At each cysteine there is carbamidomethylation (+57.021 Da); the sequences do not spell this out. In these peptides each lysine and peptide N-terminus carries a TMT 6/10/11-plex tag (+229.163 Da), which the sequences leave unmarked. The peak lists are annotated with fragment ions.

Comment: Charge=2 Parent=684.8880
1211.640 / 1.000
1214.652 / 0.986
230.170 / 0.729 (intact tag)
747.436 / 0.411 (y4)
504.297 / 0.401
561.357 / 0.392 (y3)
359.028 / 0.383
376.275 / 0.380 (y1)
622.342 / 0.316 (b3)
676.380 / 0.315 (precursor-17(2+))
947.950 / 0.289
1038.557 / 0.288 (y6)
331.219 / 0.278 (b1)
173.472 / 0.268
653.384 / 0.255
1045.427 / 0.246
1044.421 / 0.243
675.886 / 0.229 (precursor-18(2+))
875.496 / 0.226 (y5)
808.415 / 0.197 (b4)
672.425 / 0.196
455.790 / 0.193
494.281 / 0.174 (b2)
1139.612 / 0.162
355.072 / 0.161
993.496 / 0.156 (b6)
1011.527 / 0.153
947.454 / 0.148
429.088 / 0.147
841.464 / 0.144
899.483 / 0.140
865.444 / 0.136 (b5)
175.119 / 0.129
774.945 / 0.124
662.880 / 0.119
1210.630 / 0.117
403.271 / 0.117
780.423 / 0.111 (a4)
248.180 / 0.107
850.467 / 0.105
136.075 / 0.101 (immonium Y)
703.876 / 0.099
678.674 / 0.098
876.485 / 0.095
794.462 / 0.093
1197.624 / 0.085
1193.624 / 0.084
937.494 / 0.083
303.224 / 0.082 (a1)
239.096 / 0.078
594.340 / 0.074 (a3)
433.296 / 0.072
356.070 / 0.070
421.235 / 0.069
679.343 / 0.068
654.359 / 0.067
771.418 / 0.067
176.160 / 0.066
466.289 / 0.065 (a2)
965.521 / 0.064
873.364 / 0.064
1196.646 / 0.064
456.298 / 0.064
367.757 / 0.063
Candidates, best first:
1. TYQWGQK - 0.99
Error: +0.8 ppm
Share of listed intensity explained: 37%
From protein: Ribosomal protein L37 (CHLRE_10g430400v5, A8IBG1)
Protein positions: 49-55
Precursor neutral mass: 1367.761 Da

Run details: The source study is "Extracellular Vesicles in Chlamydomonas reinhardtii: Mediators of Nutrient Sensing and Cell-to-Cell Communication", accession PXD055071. The analysed material came from Chlamydomonas reinhardtii. Experimental condition: material: extracellular vesicles from culture medium. Proteolytic enzyme: trypsin. Spectra from Orbitrap Fusion, fragmentation method HCD.